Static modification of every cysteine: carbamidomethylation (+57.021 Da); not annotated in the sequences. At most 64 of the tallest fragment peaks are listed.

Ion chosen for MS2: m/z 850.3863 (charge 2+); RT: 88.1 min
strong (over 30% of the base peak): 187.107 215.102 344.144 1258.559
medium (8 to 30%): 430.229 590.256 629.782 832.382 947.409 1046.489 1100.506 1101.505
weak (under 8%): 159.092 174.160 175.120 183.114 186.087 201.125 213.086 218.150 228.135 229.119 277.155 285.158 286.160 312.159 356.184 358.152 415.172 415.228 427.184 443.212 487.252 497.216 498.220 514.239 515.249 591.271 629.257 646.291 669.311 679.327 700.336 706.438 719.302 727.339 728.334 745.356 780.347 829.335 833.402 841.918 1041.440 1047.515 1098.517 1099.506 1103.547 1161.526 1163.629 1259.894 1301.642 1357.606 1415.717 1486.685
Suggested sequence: NVEVPDVDLECPDAK
P(correct): 90%
Lower-ranked matches: -
Precursor mass error: -11.2 ppm; Share of listed intensity explained: 40%; Bonds covered: 11 of 14; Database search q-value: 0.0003; From protein: Neuroblast differentiation-associated protein AHNAK isoform X20 (Ahnak, A0A9J7GVT0); Protein positions: 2014-2028; Organism: Cricetulus griseus; Observed mass: 1698.758 Da; Peptide ends: one end was not made by the enzyme; Stretches of unproven order: N1-V2, P12-D13, A14-K15
Fragment assignments:
| m/z | ion |
|---|---|
| 218.15 | y2 |
| 430.23 | y4 |
| 590.26 | y5 |
| 719.30 | y6 |
| 832.38 | y7 |
| 947.41 | y8 |
| 1046.49 | y9 |
| 1161.53 | y10 |
| 1258.56 | y11 |
| 629.78 | y11(2+) |
| 1357.61 | y12 |
| 679.33 | y12(2+) |
| 1486.69 | y13 |
| 201.13 | y2-17 |
| 427.18 | int(PDVD) |
| 443.21 | int(DVDL) |
| 669.31 | int(PDVDLE) |

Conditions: The sample comes from Cricetulus griseus. Recorded for this sample: strain: CHO-K1 (monoclonal antibody producing); material: cells; medium: SFM-II; treatment: temperature shift to 31 °C. The enzyme used for digestion was trypsin. Mass spectrometer: Orbitrap Eclipse. Fragmentation method: HCD.